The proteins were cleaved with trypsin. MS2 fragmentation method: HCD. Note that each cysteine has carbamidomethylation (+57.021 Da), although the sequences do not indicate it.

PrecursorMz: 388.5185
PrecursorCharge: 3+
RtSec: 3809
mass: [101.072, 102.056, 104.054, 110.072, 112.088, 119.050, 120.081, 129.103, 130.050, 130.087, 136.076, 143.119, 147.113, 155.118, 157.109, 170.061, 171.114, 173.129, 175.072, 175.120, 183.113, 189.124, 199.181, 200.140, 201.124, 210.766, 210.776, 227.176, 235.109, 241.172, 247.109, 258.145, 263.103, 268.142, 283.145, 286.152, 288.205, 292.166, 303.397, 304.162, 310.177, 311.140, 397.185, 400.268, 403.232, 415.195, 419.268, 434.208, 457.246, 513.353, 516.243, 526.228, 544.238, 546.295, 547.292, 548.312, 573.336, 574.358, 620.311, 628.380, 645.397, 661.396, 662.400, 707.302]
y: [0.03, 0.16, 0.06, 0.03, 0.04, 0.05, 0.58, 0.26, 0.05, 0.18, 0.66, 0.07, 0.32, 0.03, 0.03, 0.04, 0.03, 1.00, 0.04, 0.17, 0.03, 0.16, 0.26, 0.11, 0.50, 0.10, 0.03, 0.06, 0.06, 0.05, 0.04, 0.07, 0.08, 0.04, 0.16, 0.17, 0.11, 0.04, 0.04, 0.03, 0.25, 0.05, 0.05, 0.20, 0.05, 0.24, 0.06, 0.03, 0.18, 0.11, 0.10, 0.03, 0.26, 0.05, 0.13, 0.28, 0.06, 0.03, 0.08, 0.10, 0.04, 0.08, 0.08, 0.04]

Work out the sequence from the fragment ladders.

Precursor record: m/z 388.5185 | charge 3+ | neutral mass 1162.534 Da.

y ions read from the C-terminal end; the starting point is water plus a proton (19.018):
y1 147.113: +128.095 = K
y2 310.177: +163.064 = Y
y3 457.246: +147.069 = F
y4 620.311: +163.065 = Y
Remainder from the last y ion to MH+: 543.23 = a gap, left open

b series, reading in from the N-terminus, initial value a proton (1.007):
b2 286.152: +285.145 = a mass that would fit E + R, or V + W
b3 415.195: +129.043 = E
b4 544.238: +129.043 = E
b5 707.302: +163.064 = Y
Remainder from the last b ion to MH+ minus water: 438.23 = a gap, left open

So far the sequence reads {285.145}EEYFYK, with masses in place of the unread parts.

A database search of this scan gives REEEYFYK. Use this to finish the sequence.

- RE: calculated 285.144, observed 285.145
Total: 1162.529 Da calculated, 1162.534 Da from the precursor.

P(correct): 0.99
Peak labels:
- y1+, 147.113
- y2+, 310.177
- y3+, 457.246
- y4+, 620.311
- b2+, 286.152
- b3+, 415.195
- b4+, 544.238
- b5+, 707.302
- y1-H2O+, 129.103
- y1-NH3+, 130.087
- y2-H2O+, 292.166
- b2-H2O+, 268.142
- b3-H2O+, 397.185
- b4-H2O+, 526.228
- a4+, 516.243
- imm(E), 102.056
- imm(R-NH3), 112.088
- imm(F), 120.081
- imm(Y), 136.076